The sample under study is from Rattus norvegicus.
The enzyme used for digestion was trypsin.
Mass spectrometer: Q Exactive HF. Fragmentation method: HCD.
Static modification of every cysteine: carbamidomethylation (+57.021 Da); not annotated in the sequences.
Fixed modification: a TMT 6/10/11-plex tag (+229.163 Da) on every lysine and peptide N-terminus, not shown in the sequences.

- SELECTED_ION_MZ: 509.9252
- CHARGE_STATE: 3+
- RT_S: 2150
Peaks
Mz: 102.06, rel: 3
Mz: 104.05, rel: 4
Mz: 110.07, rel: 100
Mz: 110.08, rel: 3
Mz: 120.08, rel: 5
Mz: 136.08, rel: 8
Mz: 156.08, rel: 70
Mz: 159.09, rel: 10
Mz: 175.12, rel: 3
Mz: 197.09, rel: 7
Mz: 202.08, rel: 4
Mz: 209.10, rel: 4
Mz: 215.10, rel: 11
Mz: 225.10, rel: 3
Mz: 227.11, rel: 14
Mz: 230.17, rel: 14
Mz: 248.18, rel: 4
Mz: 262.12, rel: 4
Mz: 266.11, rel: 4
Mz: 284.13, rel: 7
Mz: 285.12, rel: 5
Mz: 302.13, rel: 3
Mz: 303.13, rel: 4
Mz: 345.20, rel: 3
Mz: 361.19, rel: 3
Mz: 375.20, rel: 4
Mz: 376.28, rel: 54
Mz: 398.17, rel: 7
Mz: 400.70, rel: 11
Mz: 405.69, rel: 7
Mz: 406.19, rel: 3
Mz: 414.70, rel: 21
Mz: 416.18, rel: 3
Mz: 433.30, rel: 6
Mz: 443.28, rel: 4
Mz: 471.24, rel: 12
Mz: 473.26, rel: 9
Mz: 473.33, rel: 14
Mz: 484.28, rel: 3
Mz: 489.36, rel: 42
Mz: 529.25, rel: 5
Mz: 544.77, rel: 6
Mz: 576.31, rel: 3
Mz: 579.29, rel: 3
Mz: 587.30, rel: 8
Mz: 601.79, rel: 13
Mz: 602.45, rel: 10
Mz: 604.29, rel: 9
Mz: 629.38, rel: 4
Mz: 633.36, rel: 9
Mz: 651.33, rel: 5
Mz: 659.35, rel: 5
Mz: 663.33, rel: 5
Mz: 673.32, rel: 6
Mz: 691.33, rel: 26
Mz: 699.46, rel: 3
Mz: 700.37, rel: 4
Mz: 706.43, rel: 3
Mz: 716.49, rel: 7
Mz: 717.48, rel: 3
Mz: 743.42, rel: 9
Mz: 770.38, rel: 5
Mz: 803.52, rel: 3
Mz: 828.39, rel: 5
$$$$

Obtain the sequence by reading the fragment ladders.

The neutral mass is 1526.754 Da for the 3+ precursor at m/z 509.9252.

From the C-terminus, the y series, with water plus one proton (19.018) as its origin:
y1 156.08: +137.06 = H
y2 227.11: +71.03 = A
y(n) 587.30: +360.19 = unidentified residues
y(n) 700.37: +113.07 = L/I
What is left from the last y ion to MH+: 827.39 = unidentified residues

b series read N-terminus first; origin at a proton (1.007):
b1 345.20: +344.19 = D with the terminal +229.16
b2 473.26: +128.06 = Q
b3 604.29: +131.03 = M
b4 691.33: +87.04 = S
b5 828.39: +137.06 = H

What the steps support is DQMSHL[360.19 Da]AH; they leave the rest open. Leu and Ile weigh the same, so both are written L.

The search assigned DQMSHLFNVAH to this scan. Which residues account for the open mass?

FNV accounts for the 360.19 gap (calc. 360.180).
The whole peptide comes to 1526.750 Da, against 1526.754 measured.

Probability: 0.99
Fragment assignments: imm H (110.07), y1 (156.08), b4 (691.33), b5²⁺ (414.70), y2 (227.11), cleaved tag (230.17), b8²⁺ (601.79), b6²⁺ (471.24), b3 (604.29), b2 (473.26), y5 (587.30), b5-H2O²⁺ (405.69), b4-H2O (673.32), b7²⁺ (544.77), b5 (828.39), b9²⁺ (651.33), imm F (120.08), a4 (663.33), int. FN (262.12), int. LFN (375.20), y6 (700.37), imm M (104.05), y2-H2O (209.10), b1 (345.20), a3 (576.31), int. FNV (361.19), b5-NH3²⁺ (406.19), int. SH (225.10)